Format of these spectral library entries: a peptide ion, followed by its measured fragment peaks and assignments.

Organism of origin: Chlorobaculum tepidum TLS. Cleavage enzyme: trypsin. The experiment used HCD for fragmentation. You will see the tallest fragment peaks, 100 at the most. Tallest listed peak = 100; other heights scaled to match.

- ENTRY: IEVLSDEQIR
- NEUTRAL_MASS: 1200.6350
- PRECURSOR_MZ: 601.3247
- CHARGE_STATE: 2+
"m/z","rel_int %","assignment"
"183.113","2","internal LS-H2O"
"185.165","11","internal VL-CO"
"197.128","4",""
"199.181","2",""
"201.123","7","internal LS"
"211.108","1","internal EV-H2O"
"212.102","1",""
"213.160","4","internal VL"
"215.121","1",""
"215.139","49","a2"
"226.155","1",""
"227.175","1",""
"229.118","16","internal EV"
"232.140","1",""
"243.134","100","b2"
"244.166","2",""
"259.075","4",""
"260.197","10",""
"266.161","1",""
"271.177","2","y2-NH3"
"284.172","4",""
"288.203","3","y2"
"297.182","2",""
"303.178","1",""
"314.208","1","a3"
"316.151","1","internal LSD"
"324.192","1","b3-H2O"
"332.109","1","internal SDE"
"341.181","1",""
"342.202","34","b3"
"344.164","3",""
"356.218","1",""
"372.159","4",""
"373.137","1","internal DEQ"
"373.281","7",""
"411.224","1",""
"416.262","10","y3"
"427.292","3","a4"
"430.728","2","y7++"
"455.240","1",""
"455.286","3","b4"
"460.167","2","internal SDEQ"
"502.323","1",""
"527.293","1","y4-H2O"
"531.289","2",""
"545.259","2",""
"545.305","26","y4"
"556.224","1",""
"573.252","2",""
"643.305","1","y5-NH3"
"646.318","2",""
"660.331","16","y5"
"661.823","1",""
"717.352","7",""
"729.352","2","y6-H2O"
"730.335","2","y6-NH3"
"747.363","83","y6"
"830.435","3",""
"842.438","3","y7-H2O"
"843.423","3","y7-NH3"
"860.446","83","y7"
"927.464","1",""
"941.501","3","y8-H2O"
"942.490","2","y8-NH3"
"959.514","94","y8"
"1001.890","1",""
"1070.545","5","y9-H2O"
"1088.557","21","y9"
Match confidence: very high, 99%

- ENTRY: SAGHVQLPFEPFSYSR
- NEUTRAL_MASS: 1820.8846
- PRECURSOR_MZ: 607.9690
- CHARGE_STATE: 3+
"m/z","rel_int %","assignment"
"181.096","2",""
"181.974","2",""
"201.086","4",""
"213.101","4",""
"215.139","3",""
"217.133","33",""
"230.128","3",""
"235.130","2",""
"238.678","2",""
"241.096","3",""
"243.134","2",""
"245.127","20","y2-NH3"
"245.797","2",""
"251.102","2","internal SY"
"254.592","2",""
"258.122","2",""
"262.151","5","y2"
"266.125","3","internal AGH"
"277.118","4","internal FE"
"290.645","2","b6++"
"303.413","2",""
"314.030","2",""
"314.171","3",""
"325.162","5","a4"
"332.160","4","internal PFS"
"333.189","3",""
"339.171","10",""
"347.187","2","b7++"
"353.157","12","b4"
"374.171","13","internal PFE"
"378.687","17","y6++"
"381.717","4",""
"395.714","10","b8++"
"422.214","2","internal GHVQ"
"424.231","5","a5"
"425.215","5","y3"
"450.246","3",""
"452.225","14","b5"
"458.054","2",""
"469.252","6","b9++"
"477.227","2",""
"512.246","38","y4"
"535.299","3",""
"552.285","2","a6"
"562.272","3","b6-H2O"
"577.276","3",""
"580.284","32","b6"
"587.954","2",""
"594.303","3",""
"595.651","13",""
"622.826","4",""
"641.296","2",""
"644.674","5",""
"659.314","33","y5"
"665.373","7","a7"
"675.357","6","b7-H2O"
"676.346","5","b7-NH3"
"677.337","4",""
"679.369","8",""
"693.368","56","b7"
"738.357","4","y6-H2O"
"739.344","5","y6-NH3"
"743.417","10",""
"749.061","4",""
"756.367","100","y6"
"803.724","3",""
"844.448","8",""
"867.402","7","y7-H2O"
"885.409","16","y7"
"892.974","39",""
"909.494","2","a9"
"937.488","8","b9"
"953.451","3",""
"966.507","4",""
"974.497","2",""
"1002.456","3",""
"1002.605","3",""
"1032.478","10","y8"
"1066.532","6","b10"
"1129.531","5","y9"
"1284.127","2",""
"1447.949","2",""
Match confidence: very high, 99%

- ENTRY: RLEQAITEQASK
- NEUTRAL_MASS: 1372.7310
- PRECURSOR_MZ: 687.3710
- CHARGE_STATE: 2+
"m/z","rel_int %","assignment"
"185.092","17",""
"216.133","16","y2-H2O"
"221.340","14",""
"226.118","14",""
"226.155","35",""
"231.097","27","internal TE"
"234.144","82","y2"
"240.097","14",""
"241.082","18",""
"244.165","32",""
"288.203","18",""
"289.207","19",""
"299.097","14",""
"305.181","31","y3"
"359.154","17","internal TEQ"
"397.728","24","b7-H2O++"
"399.233","24","b3"
"415.227","17","y4-H2O"
"433.562","13",""
"468.802","16",""
"469.312","25",""
"498.274","17",""
"570.803","24","b10++"
"598.332","40","b5"
"643.357","24",""
"645.236","15",""
"663.329","19","y6"
"670.540","18",""
"678.861","52","precursor-NH3++"
"683.417","22","a6"
"711.415","67","b6"
"794.453","18","b7-H2O"
"812.468","57","b7"
"879.431","36",""
"913.523","34",""
"941.503","100","b8"
"944.425","17",""
"1001.481","24",""
"1001.606","23",""
"1014.576","22",""
"1041.570","37","a9"
"1069.562","70","b9"
"1084.578","16",""
"1112.602","71","a10"
"1135.728","16",""
"1140.595","50","b10"
"1199.636","21","a11"
"1227.630","31","b11"
"1240.284","19",""
"1245.645","35",""
"1381.449","17",""
Match confidence: very high, 99%

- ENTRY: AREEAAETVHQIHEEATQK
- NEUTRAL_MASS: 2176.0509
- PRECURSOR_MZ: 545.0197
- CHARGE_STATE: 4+
"m/z","rel_int %","assignment"
"186.087","8",""
"199.108","13",""
"200.139","8",""
"201.087","13",""
"201.123","9",""
"212.103","19",""
"213.086","10",""
"219.149","68",""
"226.155","12",""
"226.809","8",""
"240.097","59",""
"241.082","11",""
"243.133","13",""
"244.165","51",""
"247.144","23",""
"256.092","11",""
"258.108","26",""
"258.144","16","y2-NH3"
"266.125","11",""
"271.141","9",""
"274.103","12",""
"293.618","19",""
"311.170","12",""
"315.203","10",""
"318.146","13",""
"329.136","19",""
"332.163","9",""
"332.657","11",""
"339.166","33",""
"341.218","11",""
"364.655","24",""
"391.194","15",""
"407.539","27","y10+++"
"416.250","19",""
"420.697","12","b8-H2O++"
"431.232","11",""
"431.712","17",""
"460.227","18",""
"464.717","8",""
"471.755","16",""
"478.740","15",""
"479.242","21","b9++"
"486.232","28","b4"
"490.265","14",""
"491.913","9",""
"516.277","18",""
"528.316","11",""
"531.287","15",""
"536.286","10",""
"538.763","9","b10-H2O++"
"557.267","39","b5"
"561.299","40",""
"576.297","20","y5"
"577.607","14","b15+++"
"586.228","15",""
"593.296","20",""
"600.309","15","a6"
"610.805","38","y10++"
"611.795","34","b11++"
"617.292","14",""
"628.304","58","b6"
"628.967","16",""
"634.318","50",""
"635.311","8",""
"644.372","38",""
"657.266","69",""
"658.340","15",""
"660.841","11",""
"664.310","10",""
"671.381","12",""
"689.395","12",""
"705.337","14","y6"
"710.860","16","y12++"
"722.338","43",""
"728.304","45",""
"729.377","14",""
"733.388","84",""
"734.374","11",""
"757.348","50","b7"
"773.416","20",""
"774.351","8",""
"775.366","19",""
"782.631","9",""
"783.356","10",""
"793.378","53",""
"804.420","9",""
"832.456","67",""
"840.385","23","b8-H2O"
"841.387","25",""
"844.451","100",""
"858.398","20","b8"
"906.457","28",""
"915.446","10",""
"919.451","22",""
"930.496","9",""
"933.936","9",""
"943.494","9",""
"955.483","13","y8"
"957.468","24","b9"
"1083.544","15","y9"
Match confidence: very high, 99%